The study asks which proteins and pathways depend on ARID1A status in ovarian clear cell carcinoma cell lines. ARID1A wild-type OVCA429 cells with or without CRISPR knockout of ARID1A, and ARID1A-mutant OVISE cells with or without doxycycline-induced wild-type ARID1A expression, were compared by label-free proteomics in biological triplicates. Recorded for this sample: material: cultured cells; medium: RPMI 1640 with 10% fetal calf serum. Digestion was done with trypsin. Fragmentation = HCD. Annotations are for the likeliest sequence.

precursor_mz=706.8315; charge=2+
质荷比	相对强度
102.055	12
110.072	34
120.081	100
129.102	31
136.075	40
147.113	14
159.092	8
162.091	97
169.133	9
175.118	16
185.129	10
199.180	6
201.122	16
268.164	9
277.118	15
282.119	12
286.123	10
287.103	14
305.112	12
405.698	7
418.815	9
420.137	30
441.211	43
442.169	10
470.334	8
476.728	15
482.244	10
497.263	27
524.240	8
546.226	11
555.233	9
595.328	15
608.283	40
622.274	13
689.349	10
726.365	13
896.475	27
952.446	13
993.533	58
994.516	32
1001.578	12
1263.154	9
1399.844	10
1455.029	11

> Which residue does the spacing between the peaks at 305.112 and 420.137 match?
gap=115.025; residue=aspartate (D); residue mass=115.027

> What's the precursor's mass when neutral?
1411.648 Da, found by subtracting 1.00728 from the m/z and multiplying the difference by 2.

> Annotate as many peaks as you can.
y1 +K 147.113; y4 +MGF 482.244; y5 +L 595.328; y6 +M 726.365; y8 +GL 896.475; y9 +P 993.533; y9 2+ 497.263; b2 +(ac)-FD 305.112; b3 +D 420.137; y1-H2O 129.102; b2-H2O 287.103; a1 162.091; a2 277.118; internal PGL 268.164; imm(F) 120.081

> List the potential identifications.
(ac)-FDDPGLMLMGFK (0.99)

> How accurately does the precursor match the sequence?
Calculated m/z 706.8331 implies an error of -2.2 ppm.

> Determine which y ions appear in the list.
y1, y4, y5, y6, y8 and y9.